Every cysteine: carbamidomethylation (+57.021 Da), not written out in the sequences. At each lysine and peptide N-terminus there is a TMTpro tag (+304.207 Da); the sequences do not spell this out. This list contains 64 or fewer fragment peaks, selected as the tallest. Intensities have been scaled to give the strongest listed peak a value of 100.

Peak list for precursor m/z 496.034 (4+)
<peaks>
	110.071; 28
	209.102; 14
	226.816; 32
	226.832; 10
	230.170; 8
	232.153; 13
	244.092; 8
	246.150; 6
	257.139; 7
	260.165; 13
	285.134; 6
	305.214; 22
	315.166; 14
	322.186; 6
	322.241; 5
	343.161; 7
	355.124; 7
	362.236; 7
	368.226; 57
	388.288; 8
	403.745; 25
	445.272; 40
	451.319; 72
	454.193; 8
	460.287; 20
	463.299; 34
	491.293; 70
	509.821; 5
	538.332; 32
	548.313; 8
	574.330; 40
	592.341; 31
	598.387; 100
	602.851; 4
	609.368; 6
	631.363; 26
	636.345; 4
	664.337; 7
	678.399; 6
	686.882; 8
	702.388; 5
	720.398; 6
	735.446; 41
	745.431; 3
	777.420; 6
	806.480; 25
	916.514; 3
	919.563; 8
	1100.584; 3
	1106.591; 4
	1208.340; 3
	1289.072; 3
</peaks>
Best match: WTQGEGVIAHFK [0.99]
Modifications: only the fixed ones | Chemical formula: C80[13C]14H143N19[15N]4O23 | Bonds covered: 11 of 11 | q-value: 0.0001 | Stretches of unproven order: none
Peak assignments:
<peaks>
	110.071; 28 = immonium H
	209.102; 14 = int. AH
	226.816; 32 = none
	226.832; 10 = none
	230.170; 8 = none
	232.153; 13 = none
	244.092; 8 = int. GEG
	246.150; 6 = none
	257.139; 7 = int. HF-CO
	260.165; 13 = none
	285.134; 6 = int. HF
	305.214; 22 = cleaved tag
	315.166; 14 = none
	322.186; 6 = int. IAH
	322.241; 5 = none
	343.161; 7 = int. GEGV
	355.124; 7 = none
	362.236; 7 = none
	368.226; 57 = y3++
	388.288; 8 = none
	403.745; 25 = y4++
	445.272; 40 = none
	451.319; 72 = y1
	454.193; 8 = none
	460.287; 20 = y5++
	463.299; 34 = a1
	491.293; 70 = b1
	509.821; 5 = y6++
	538.332; 32 = y7++
	548.313; 8 = none
	574.330; 40 = b2-H2O
	592.341; 31 = b2
	598.387; 100 = y2
	602.851; 4 = y8++
	609.368; 6 = none
	631.363; 26 = y9++
	636.345; 4 = none
	664.337; 7 = none
	678.399; 6 = none
	686.882; 8 = y10-NH3++
	702.388; 5 = b3-H2O
	720.398; 6 = b3
	735.446; 41 = y3
	745.431; 3 = none
	777.420; 6 = b4
	806.480; 25 = y4
	916.514; 3 = none
	919.563; 8 = y5
	1100.584; 3 = none
	1106.591; 4 = none
	1208.340; 3 = none
	1289.072; 3 = none
</peaks>

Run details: This one is from Bdellovibrio bacteriovorus HD100. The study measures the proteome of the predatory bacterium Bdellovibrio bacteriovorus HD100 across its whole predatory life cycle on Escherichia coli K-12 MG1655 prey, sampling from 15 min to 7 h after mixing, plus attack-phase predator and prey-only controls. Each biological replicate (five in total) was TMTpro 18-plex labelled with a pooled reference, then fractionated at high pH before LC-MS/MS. Sample conditions: strain: HD100 and K-12 MG1655; material: cell pellet; genotype: wild type; medium: Ca/HEPES buffer. Digested with trypsin. The data come from Orbitrap Fusion Lumos.